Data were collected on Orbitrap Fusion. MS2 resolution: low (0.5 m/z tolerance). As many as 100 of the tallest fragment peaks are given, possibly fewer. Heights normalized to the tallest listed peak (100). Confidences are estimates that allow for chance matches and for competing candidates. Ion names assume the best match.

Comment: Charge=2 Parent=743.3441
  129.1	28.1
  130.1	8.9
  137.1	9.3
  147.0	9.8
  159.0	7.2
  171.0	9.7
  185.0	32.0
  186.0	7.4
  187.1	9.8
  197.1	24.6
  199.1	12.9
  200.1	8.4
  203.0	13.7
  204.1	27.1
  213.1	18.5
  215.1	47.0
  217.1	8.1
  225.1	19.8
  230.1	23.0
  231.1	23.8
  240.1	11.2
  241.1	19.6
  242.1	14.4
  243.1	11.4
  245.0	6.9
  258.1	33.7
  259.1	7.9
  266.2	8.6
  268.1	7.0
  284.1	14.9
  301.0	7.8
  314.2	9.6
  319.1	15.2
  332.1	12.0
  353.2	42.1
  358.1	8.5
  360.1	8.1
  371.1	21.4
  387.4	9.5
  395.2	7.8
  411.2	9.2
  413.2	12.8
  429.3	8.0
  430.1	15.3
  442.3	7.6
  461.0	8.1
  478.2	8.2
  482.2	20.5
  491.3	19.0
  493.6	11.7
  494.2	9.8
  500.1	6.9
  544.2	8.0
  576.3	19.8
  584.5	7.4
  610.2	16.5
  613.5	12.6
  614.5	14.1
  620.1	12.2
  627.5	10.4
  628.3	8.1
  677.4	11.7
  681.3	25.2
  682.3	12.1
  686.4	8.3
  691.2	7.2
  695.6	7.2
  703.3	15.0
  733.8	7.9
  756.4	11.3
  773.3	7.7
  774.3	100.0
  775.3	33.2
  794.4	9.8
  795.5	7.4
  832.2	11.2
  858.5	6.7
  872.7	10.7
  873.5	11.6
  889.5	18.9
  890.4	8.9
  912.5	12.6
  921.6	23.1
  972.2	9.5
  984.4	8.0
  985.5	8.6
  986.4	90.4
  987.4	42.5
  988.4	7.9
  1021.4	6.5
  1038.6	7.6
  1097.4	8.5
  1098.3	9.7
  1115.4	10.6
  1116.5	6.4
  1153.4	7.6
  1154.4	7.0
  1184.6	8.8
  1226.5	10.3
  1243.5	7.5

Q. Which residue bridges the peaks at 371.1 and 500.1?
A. Here the gap is 129.0, a match for glutamate (E) with its residue mass of 129.0.

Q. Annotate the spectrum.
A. 774.3: y6; 986.4: y8; 215.1: a2; 987.4: y8 isotope; 353.2: b3-H2O; 775.3: y6 isotope; 371.1: b3; 482.2: b4-H2O; 576.3: y4; 225.1: b2-H2O; 889.5: y7; 284.1: y2; 413.2: y3; 677.4: y5; 243.1: b2; 756.4: y6-H2O; 1115.4: y9; 1226.5: y10-NH3; 137.1: y1-H2O; 890.4: y7 isotope; 1184.6: b10-H2O; 395.2: y3-H2O; 1243.5: y10; 500.1: b4; 1116.5: y9 isotope

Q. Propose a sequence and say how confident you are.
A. EIQEPDPTYEEK(+8)
Conf.: high, 99%

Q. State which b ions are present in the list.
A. b2, b3 and b4.

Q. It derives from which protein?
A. SWI/SNF-related matrix-associated actin-dependent regulator of chromatin subfamily A member 5 (SMARCA5, O60264), residues 72 to 83.

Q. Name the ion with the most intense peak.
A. It is y6 at m/z 774.3: the last 6 residues (PTYEEK), charge 1+.

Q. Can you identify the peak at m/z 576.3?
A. Ion y4 is the peak at m/z 576.3: the last 4 residues (YEEK), charge 1+.